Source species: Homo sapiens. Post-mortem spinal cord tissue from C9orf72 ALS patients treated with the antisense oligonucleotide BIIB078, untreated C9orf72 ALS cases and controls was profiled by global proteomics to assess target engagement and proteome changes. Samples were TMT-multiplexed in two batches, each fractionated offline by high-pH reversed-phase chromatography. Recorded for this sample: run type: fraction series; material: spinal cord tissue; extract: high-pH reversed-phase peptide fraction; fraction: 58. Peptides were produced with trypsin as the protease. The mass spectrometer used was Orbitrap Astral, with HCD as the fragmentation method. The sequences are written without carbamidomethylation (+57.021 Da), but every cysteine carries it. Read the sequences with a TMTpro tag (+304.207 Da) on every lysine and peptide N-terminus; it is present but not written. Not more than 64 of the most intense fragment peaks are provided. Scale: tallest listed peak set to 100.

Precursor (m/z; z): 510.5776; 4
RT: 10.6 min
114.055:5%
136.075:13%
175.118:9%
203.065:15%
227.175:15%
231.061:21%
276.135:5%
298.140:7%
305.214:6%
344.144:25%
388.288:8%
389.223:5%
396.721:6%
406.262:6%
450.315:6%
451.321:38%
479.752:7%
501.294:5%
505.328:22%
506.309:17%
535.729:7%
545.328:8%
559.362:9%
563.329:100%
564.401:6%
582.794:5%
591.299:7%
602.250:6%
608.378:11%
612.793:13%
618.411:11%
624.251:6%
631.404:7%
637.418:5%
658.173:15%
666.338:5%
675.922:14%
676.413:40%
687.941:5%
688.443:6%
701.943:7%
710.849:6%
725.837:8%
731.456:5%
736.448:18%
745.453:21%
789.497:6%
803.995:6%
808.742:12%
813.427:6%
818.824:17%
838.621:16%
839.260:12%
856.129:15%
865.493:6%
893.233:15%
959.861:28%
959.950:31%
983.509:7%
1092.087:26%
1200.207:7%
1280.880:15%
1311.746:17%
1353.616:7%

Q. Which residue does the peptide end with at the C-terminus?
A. Lysine, written K.

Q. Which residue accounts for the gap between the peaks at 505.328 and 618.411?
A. With a residue mass of 113.084, leucine or isoleucine (L/I) matches the gap of 113.083.

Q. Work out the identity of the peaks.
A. 451.321: y1, 637.418: y3, 675.922: y9(2+), 406.262: b1, 505.328: b2, 618.411: b3, 701.943: b10(2+), 745.453: b11(2+), 736.448: b11-H2O(2+), 305.214: whole tag

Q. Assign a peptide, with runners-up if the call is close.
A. TVLAISRPFISVK
Probability: 99%
Other contenders: -